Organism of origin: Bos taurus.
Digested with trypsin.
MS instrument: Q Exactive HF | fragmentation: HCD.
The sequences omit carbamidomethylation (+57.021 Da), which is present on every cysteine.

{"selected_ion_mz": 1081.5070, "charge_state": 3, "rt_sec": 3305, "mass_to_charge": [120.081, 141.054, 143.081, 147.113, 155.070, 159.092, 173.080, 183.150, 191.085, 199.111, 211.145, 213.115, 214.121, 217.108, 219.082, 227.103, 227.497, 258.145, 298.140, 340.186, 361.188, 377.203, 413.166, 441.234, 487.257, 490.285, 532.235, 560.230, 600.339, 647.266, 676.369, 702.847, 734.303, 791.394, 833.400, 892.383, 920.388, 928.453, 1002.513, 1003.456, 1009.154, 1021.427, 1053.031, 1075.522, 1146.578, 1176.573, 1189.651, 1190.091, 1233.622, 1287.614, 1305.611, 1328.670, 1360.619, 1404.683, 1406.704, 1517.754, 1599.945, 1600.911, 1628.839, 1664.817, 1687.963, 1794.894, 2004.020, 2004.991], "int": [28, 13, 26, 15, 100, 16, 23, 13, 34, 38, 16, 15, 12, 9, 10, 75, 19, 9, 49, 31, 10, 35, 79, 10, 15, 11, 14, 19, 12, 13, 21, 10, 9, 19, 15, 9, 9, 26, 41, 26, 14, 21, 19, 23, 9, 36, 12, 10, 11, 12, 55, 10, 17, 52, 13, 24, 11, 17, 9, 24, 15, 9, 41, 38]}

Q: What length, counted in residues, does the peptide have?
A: The peptide is 27 residues long.

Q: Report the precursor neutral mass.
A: The expression (m/z − 1.00728) × 3 evaluates to 3241.499 Da.

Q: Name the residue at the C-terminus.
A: Lysine (K).

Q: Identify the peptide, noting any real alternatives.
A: SMPEADFSSWTPLEFLVETFHDWITEK (very high)

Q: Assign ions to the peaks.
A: 120.08 (immonium F), 147.11 (y1), 159.09 (immonium W), 191.09 (a2), 219.08 (b2), 258.15 (y2-H2O), 298.14 (PEA internal), 340.19 (PLE internal), 377.20 (y3), 413.17 (PEAD internal), 441.23 (TPLE internal), 487.26 (PLEF internal), 490.29 (y4), 600.34 (PLEFL internal), 647.27 (PEADFS internal), 676.37 (y5), 702.85 (y11 2+), 791.39 (y6), 928.45 (y7), 1002.51 (y16 2+), 1053.03 (y17 2+), 1075.52 (y8), 1176.57 (y9), 1287.61 (y10-H2O), 1305.61 (y10), 1404.68 (y11), 1517.75 (y12), 1664.82 (y13), 2004.02 (y16)

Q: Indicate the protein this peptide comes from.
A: Dihydropteridine reductase (QDPR, Q3T0Z7), residues 191 to 217.

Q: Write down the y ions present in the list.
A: y1, y3, y4, y5, y6, y7, y8, y9, y10, y11, y12, y13, y16 and y17.

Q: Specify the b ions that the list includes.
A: b2.

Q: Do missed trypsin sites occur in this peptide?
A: It has none.